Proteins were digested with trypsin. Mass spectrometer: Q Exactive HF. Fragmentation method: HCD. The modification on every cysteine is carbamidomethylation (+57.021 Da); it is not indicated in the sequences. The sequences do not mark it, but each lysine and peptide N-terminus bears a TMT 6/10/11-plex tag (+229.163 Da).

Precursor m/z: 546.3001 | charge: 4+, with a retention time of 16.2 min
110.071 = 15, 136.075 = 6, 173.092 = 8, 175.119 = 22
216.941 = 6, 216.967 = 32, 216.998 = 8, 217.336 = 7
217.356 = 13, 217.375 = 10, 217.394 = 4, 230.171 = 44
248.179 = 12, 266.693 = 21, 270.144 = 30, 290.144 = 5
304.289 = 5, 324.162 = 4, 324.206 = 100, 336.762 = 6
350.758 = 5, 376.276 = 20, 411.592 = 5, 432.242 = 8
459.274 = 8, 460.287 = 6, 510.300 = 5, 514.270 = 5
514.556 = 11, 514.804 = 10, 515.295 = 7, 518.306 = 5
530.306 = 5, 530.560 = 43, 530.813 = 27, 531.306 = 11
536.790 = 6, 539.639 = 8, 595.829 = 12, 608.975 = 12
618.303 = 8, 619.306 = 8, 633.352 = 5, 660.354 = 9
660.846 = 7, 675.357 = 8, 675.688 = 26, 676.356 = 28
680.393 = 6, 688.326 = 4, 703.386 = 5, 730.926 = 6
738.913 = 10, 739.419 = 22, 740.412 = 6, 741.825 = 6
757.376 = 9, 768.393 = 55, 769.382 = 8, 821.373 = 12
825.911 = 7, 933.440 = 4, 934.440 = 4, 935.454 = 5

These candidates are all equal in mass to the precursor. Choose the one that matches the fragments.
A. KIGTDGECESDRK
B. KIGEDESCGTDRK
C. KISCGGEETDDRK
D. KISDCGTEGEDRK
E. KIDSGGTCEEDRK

C.

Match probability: 99%
Peaks accounted for:
376.28  y(1)
266.69  y(2)^2+
324.21  y(3)^2+
432.24  y(5)^2+
618.30  y(9)^2+
741.83  y(11)^2+
350.76  b(2)^2+
531.31  b(6)^2+
595.83  b(7)^2+
660.35  b(8)^2+
768.39  b(10)^2+
825.91  b(11)^2+
230.17  cleaved tag